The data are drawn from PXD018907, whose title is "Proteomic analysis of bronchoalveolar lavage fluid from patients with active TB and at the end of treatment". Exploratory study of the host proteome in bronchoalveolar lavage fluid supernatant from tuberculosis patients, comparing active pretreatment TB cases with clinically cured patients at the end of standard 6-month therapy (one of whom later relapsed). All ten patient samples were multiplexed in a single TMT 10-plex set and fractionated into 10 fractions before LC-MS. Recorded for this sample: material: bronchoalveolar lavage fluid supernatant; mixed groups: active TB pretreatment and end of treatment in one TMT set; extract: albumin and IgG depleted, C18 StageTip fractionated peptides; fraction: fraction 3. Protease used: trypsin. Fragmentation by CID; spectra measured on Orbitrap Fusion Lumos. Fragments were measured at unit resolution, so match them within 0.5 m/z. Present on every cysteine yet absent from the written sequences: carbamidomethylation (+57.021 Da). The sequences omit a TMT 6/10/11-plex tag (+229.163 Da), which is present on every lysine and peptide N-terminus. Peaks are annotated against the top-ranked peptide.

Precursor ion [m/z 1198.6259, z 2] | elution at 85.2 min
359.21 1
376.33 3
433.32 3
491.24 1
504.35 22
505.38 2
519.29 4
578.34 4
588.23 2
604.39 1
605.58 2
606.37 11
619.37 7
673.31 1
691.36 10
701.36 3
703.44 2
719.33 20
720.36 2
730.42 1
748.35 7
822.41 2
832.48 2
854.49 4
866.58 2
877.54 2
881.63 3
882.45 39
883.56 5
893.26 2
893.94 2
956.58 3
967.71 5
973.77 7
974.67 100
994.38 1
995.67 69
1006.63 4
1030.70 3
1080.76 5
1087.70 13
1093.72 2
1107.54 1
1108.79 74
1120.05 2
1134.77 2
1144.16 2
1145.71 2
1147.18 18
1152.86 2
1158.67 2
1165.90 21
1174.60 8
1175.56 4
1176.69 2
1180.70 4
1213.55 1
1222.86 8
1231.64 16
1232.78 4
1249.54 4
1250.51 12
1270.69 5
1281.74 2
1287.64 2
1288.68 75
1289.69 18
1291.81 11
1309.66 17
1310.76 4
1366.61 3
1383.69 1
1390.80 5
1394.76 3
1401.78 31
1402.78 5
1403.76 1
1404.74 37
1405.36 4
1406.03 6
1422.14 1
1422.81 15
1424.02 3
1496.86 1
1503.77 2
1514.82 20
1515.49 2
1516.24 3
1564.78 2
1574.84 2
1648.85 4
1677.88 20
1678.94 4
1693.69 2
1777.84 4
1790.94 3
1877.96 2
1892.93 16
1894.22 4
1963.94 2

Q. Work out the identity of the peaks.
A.
- 974.67: y(7)
- 1288.68: y(11)
- 1108.79: b(7)
- 995.67: b(6)
- 882.45: b(5)
- 1404.74: b(11)-H2O
- 1401.78: y(12)
- 504.35: y(3)
- 1514.82: y(13)
- 1677.88: y(14)
- 719.33: b(4)
- 1289.69: y(11) iso1
- 1309.66: b(10)
- 1231.64: y(10)
- 1892.93: b(15)
- 1422.81: b(11)
- 1087.70: y(8)
- 606.37: b(3)
- 1291.81: b(10)-H2O
- 691.36: a(4)
- 1174.60: y(9)
- 619.37: y(4)
- 748.35: y(5)
- 1080.76: a(7)
- 883.56: b(5) iso1
- 1270.69: y(11)-H2O
- 1402.78: y(12) iso1
- 519.29: b(2)
- 578.34: a(3)
- 1648.85: b(13)
- 1310.76: b(10) iso1
- 1678.94: y(14) iso1
- 1777.84: b(14)
- 1175.56: y(9) iso1
- 1232.78: y(10) iso1
- 854.49: a(5)
- 956.58: y(7)-H2O
- 433.32: y(2)
- 376.33: y(1)
- 1790.94: y(15)
- 1394.76: a(11)
- 877.54: y(6)
- 1877.96: y(16)
- 1963.94: b(16)
- 720.36: b(4) iso1
- 505.38: y(3) iso1
- 1496.86: y(13)-H2O

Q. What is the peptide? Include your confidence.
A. ECSIYLIGGSIPEEDAGK (prob. 99%)

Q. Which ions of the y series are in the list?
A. y1, y2, y3, y4, y5, y6, y7, y8, y9, y10, y11, y12, y13, y14, y15 and y16.

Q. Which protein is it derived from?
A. Omega-amidase NIT2 (NIT2, Q9NQR4), residues 75 to 92.